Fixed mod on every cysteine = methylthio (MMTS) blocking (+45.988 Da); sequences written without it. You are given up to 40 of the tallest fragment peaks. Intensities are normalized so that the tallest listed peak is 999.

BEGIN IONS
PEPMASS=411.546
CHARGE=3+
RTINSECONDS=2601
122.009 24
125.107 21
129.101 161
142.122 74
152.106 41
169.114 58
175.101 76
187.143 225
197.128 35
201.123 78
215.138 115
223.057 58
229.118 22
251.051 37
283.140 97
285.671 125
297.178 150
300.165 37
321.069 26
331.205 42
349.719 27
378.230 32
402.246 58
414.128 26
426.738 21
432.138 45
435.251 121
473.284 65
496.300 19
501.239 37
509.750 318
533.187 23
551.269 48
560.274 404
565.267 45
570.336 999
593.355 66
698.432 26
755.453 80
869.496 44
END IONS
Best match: LTCNGKPAAGVR (prob. 99%)
Modifications: only the fixed ones
Calculated monoisotopic mass: 1231.6165 Da
Share of listed intensity explained: 74%
Bonds covered: 9 of 11
Taxon: Heligmosomoides polygyrus
Precursor neutral mass: 1231.616 Da
Fragment matches: 331.205 is y3 +GVR, 402.246 is y4 +A, 473.284 is y5 +A, 570.336 is y6 +P, 285.671 is y6²⁺, 698.432 is y7 +K, 349.719 is y7²⁺, 755.453 is y8 +G, 378.230 is y8²⁺, 869.496 is y9 +N, 435.251 is y9²⁺, 509.750 is y10²⁺ +C, 560.274 is y11²⁺ +T, 215.138 is b2 +LT, 426.738 is y9-NH3²⁺, 501.239 is y10-NH3²⁺, 551.269 is y11-H2O²⁺, 197.128 is b2-H2O, 187.143 is a2, 223.057 is int TC-CO, 251.051 is int TC, 300.165 is int NGK, 321.069 is int CNG

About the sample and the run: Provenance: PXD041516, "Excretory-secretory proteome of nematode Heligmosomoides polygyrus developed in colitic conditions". The biological material was derived from Heligmosomoides polygyrus bakeri. The sample: material: excretory-secretory products; time: L4 stage (6 days post infection). Digest: trypsin. MS instrument: LTQ Orbitrap Elite.